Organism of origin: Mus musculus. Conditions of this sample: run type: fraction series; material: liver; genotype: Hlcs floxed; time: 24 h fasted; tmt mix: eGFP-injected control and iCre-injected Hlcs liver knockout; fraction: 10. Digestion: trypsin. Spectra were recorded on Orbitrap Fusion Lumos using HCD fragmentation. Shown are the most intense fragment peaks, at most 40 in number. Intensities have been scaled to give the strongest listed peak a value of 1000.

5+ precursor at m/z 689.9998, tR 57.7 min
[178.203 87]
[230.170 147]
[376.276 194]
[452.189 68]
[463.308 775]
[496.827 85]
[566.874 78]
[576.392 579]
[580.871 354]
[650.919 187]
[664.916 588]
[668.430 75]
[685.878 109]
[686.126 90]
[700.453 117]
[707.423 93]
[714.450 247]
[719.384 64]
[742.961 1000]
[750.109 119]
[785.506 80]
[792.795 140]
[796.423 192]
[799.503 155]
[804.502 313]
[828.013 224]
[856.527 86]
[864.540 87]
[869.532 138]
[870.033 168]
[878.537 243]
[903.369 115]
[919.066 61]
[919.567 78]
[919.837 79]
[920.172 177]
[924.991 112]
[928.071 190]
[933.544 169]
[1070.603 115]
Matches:
1) [TMT6plex]-LVSRPPLPAPAVGIGTVHQQQHEDILSK[TMT6plex] (prob. 99%)
Monoisotopic mass: 3444.9611 Da
Precursor mass error: +0.4 ppm
Bonds covered: 18 of 27
Protein: 2-oxoadipate dehydrogenase complex component E1 (Dhtkd1, A2ATU0)
Location: 890-917
Organism: Mus musculus
Interpreted peaks: {"whole tag": 230.170, "y1": 376.276, "y2": 463.308, "b7(2+)": 496.827, "y3": 576.392, "b9(2+)": 580.871, "b11(2+)": 664.916, "b4-NH3": 668.430, "b19(3+)": 707.423, "b12(2+)": 714.450, "y10-NH3(2+)": 719.384, "b13(2+)": 742.961, "b20(3+)": 750.109, "b21(3+)": 792.795, "y11(2+)": 796.423, "b14(2+)": 799.503, "y5": 804.502, "b15(2+)": 828.013, "b16-H2O(2+)": 869.532, "b16-H2O(2+) 13C": 870.033, "b16(2+)": 878.537, "b17-H2O(2+)": 919.066, "b17-H2O(2+) 13C": 919.567, "b24(3+)": 919.837, "b24(3+) 13C": 920.172, "y14(2+)": 924.991, "b17(2+)": 928.071, "y6": 933.544, "y7": 1070.603}